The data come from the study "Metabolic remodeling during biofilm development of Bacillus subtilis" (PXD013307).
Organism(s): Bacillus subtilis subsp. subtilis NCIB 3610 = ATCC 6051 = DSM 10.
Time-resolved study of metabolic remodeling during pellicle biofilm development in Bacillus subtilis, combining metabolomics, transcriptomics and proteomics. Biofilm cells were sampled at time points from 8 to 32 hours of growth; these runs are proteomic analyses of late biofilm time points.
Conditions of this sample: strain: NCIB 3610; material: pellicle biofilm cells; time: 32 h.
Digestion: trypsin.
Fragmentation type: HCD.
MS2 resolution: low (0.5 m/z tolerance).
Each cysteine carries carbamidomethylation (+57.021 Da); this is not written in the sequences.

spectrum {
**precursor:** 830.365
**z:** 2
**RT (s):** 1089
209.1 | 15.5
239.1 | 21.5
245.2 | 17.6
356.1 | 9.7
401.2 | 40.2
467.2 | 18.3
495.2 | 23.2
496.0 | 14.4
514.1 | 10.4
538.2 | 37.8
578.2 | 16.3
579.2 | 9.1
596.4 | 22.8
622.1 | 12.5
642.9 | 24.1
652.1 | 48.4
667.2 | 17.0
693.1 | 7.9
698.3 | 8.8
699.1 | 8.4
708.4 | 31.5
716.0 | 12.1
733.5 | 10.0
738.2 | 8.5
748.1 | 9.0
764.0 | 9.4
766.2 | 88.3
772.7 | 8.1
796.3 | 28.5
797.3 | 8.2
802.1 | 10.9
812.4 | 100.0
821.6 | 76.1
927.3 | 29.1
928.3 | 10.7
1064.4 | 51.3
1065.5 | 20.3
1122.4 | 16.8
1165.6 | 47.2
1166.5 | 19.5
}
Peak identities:
401.2 y3
538.2 y4
667.2 y5
796.3 y6
927.3 y7
1064.4 y8
1165.6 y9
652.1 y10++
708.4 y11++
245.2 b2
495.2 b4
596.4 b5
733.5 b6
1122.4 b9
642.9 y10-H2O++
764.0 y12-H2O++
578.2 b5-H2O
467.2 a4
821.6 precursor-H2O++
797.3 y6 isotope
928.3 y7 isotope
1065.5 y8 isotope
1166.5 y9 isotope
Candidate sequences:
* DELHTHMEEHPER (confident, 99%)
Monoisotopic mass: 1658.7107 Da
Explained intensity: 64%
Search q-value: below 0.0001
Protein match: Putative cysteine ligase BshC (bshC, P55342)
Protein's organism: Bacillus subtilis
Order taken from the database: D1-E2, P11-R13